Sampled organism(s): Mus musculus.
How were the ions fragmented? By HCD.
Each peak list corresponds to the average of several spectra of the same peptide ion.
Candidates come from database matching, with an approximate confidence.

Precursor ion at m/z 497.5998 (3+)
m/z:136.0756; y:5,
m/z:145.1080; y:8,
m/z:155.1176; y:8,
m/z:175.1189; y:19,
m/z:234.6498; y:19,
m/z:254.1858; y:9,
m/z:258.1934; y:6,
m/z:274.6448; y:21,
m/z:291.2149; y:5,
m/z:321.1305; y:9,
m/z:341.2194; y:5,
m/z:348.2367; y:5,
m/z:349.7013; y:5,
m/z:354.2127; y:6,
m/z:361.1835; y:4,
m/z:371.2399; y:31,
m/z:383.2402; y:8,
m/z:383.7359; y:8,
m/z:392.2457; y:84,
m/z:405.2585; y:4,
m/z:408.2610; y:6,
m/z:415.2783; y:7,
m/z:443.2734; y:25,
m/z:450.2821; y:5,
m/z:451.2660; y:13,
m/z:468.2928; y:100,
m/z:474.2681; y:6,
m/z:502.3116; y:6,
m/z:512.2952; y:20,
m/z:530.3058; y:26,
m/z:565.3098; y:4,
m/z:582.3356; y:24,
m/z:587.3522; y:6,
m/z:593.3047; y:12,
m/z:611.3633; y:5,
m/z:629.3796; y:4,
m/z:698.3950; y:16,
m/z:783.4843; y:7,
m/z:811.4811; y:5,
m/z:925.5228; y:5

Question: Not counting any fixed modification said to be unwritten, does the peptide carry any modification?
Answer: Yes, this peptide carries an iTRAQ 4-plex tag on the N-terminus and phosphorylation on S6.

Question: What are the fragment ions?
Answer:
468.2928	y4
371.2399	y3
530.3058	b4
443.2734	b3
582.3356	y5
512.2952	b4-H2O
175.1189	y1
234.6498	y4++
698.3950	b6-H3PO4
451.2660	y4-NH3
145.1080	whole tag
415.2783	a3
354.2127	y3-NH3
258.1934	b1
502.3116	a4
811.4811	b7-H3PO4
925.5228	b8-H3PO4
450.2821	y4-H2O
611.3633	b5-H2O
629.3796	b5
565.3098	y5-NH3

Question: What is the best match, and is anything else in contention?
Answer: (itraq4)-LGQSVS(ph)LNPPVR
Confidence: high, 98%

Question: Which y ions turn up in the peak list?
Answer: y1, y3, y4 and y5.

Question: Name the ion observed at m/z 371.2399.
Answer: The peak at m/z 371.2399 is assigned to y3, which represents the last 3 residues (PVR), charge 1+.